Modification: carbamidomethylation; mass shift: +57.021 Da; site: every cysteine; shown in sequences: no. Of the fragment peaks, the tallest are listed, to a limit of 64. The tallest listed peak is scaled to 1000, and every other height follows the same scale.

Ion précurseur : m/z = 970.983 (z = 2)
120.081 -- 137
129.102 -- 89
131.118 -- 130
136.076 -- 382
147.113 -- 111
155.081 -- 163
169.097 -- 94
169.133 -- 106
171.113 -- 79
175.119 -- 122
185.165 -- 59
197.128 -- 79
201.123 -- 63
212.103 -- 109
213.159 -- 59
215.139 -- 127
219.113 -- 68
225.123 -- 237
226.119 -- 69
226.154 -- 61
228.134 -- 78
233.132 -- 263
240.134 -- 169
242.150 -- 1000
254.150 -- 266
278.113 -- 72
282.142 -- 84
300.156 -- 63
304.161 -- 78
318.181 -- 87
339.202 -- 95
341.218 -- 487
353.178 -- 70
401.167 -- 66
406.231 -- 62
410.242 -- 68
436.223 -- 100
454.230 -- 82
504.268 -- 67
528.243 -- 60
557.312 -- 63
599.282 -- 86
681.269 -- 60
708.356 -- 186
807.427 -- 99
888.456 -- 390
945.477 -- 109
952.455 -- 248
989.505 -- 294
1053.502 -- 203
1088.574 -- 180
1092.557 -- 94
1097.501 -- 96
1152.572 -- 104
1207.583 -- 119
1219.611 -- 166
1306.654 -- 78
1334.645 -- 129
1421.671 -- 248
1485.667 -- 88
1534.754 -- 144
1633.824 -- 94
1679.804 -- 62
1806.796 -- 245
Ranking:
#1 ELGATYVNGEVVGFDLEK with an M+1 precursor (confidence 80%)
#2 none of these (confidence 20%)
Observed mass: 1939.951 Da (M+1 peak)
Explained peaks:
120.081 -- 137 "immonium F"
129.102 -- 89 "y1-H2O"
131.118 -- 130 "n/a"
136.076 -- 382 "immonium Y"
147.113 -- 111 "y1"
155.081 -- 163 "n/a"
169.097 -- 94 "n/a"
169.133 -- 106 "n/a"
171.113 -- 79 "n/a"
175.119 -- 122 "n/a"
185.165 -- 59 "n/a"
197.128 -- 79 "n/a"
201.123 -- 63 "n/a"
212.103 -- 109 "n/a"
213.159 -- 59 "n/a"
215.139 -- 127 "a2"
219.113 -- 68 "n/a"
225.123 -- 237 "b2-H2O"
226.119 -- 69 "n/a"
226.154 -- 61 "n/a"
228.134 -- 78 "n/a"
233.132 -- 263 "n/a"
240.134 -- 169 "n/a"
242.150 -- 1000 "n/a"
254.150 -- 266 "n/a"
278.113 -- 72 "n/a"
282.142 -- 84 "b3-H2O"
300.156 -- 63 "b3"
304.161 -- 78 "n/a"
318.181 -- 87 "n/a"
339.202 -- 95 "n/a"
341.218 -- 487 "n/a"
353.178 -- 70 "b4-H2O"
401.167 -- 66 "n/a"
406.231 -- 62 "n/a"
410.242 -- 68 "n/a"
436.223 -- 100 "n/a"
454.230 -- 82 "b5-H2O"
504.268 -- 67 "y4"
528.243 -- 60 "n/a"
557.312 -- 63 "n/a"
599.282 -- 86 "n/a"
681.269 -- 60 "n/a"
708.356 -- 186 "y6"
807.427 -- 99 "y7"
888.456 -- 390 "n/a"
945.477 -- 109 "n/a"
952.455 -- 248 "n/a"
989.505 -- 294 "n/a"
1053.502 -- 203 "n/a"
1088.574 -- 180 "n/a"
1092.557 -- 94 "y10"
1097.501 -- 96 "n/a"
1152.572 -- 104 "n/a"
1207.583 -- 119 "n/a"
1219.611 -- 166 "n/a"
1306.654 -- 78 "n/a"
1334.645 -- 129 "n/a"
1421.671 -- 248 "n/a"
1485.667 -- 88 "n/a"
1534.754 -- 144 "n/a"
1633.824 -- 94 "n/a"
1679.804 -- 62 "n/a"
1806.796 -- 245 "n/a"

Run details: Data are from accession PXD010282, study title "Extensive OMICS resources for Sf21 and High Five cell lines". Species listed for the study: Spodoptera frugiperda and Trichoplusia ni. Experimental condition: strain: Sf21; material: cells; extract: tryptic peptides, high pH reversed-phase prefractionated; method: MaxQuant Andromeda peak list, HCD FTMS. Enzyme used for proteolysis: trypsin. Multiply charged fragments may be listed at their singly charged m/z, since the data were charge-deconvoluted.